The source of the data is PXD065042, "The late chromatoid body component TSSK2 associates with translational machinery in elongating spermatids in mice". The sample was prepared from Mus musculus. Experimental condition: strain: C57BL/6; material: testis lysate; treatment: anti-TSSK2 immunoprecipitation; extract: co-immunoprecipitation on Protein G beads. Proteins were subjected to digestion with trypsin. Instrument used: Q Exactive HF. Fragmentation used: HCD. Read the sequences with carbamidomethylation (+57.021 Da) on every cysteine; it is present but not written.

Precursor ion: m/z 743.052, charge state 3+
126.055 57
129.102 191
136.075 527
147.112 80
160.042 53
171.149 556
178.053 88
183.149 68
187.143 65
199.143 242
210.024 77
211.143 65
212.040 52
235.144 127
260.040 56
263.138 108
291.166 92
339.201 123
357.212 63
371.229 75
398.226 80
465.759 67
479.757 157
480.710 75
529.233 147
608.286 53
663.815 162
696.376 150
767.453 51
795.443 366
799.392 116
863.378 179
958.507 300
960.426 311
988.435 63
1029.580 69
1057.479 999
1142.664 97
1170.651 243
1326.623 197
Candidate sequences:
- GSVRAPQVYVLPPPEEEMTK [90%]
Elemental formula: C99H159N25O31S; Observed mass: 2226.134 Da; Order not fixed by the main ion series: G1-Q7, V10-L11, P14-T19
Matched peaks:
y9 1057.479
immonium Y 136.075
b8 795.443
y8 960.426
b9 958.507
b11 1170.651
y1-H2O 129.102
y7 863.378
b9^2 479.757
b7 696.376
int. VY-CO 235.144
int. VY 263.138
a11 1142.664
y1 147.112
b8^2 398.226
int. LP-CO 183.149
int. LP 211.143
a8 767.453